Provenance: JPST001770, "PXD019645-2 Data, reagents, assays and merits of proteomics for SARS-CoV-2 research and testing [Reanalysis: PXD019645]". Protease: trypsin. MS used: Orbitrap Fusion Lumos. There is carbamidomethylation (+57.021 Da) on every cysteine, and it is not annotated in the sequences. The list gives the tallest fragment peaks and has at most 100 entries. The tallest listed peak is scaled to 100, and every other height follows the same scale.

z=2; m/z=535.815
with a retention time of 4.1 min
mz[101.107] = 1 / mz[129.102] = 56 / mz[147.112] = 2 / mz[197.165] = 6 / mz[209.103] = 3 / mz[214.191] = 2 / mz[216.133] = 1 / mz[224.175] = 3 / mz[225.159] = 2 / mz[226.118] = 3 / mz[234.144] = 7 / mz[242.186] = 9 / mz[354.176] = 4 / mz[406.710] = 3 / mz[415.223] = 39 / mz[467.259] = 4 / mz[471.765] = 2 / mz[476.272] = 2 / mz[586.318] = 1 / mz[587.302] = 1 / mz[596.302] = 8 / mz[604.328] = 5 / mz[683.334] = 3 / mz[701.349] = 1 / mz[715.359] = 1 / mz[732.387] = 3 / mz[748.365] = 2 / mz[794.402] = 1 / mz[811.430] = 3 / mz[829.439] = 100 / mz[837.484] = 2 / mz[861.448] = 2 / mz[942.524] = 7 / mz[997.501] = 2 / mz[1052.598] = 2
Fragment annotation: a_1 at 101.107 | y_1-H2O at 129.102 | y_1 at 147.112 | a_2 at 214.191 | y_2-H2O at 216.133 | b_2-H2O at 224.175 | b_2-NH3 at 225.159 | int. PQ at 226.118 | y_2 at 234.144 | b_2 at 242.186 | int. PQQ at 354.176 | y_7-NH3++ at 406.710 | y_7++ at 415.223 | int. IPQQ at 467.259 | y_8++ at 471.765 | y_4 at 476.272 | y_5-H2O at 586.318 | y_5-NH3 at 587.302 | int. PQQLE at 596.302 | y_5 at 604.328 | int. PQQLES at 683.334 | y_6-NH3 at 715.359 | y_6 at 732.387 | y_7-H2O at 811.430 | y_7 at 829.439 | b_7 at 837.484 | y_8 at 942.524
Call: KIPQQLESK (firm)
Modifications: none | Calculated monoisotopic mass: 1069.6132 Da | Explained intensity: 93% | Bond coverage: 7 of 8 | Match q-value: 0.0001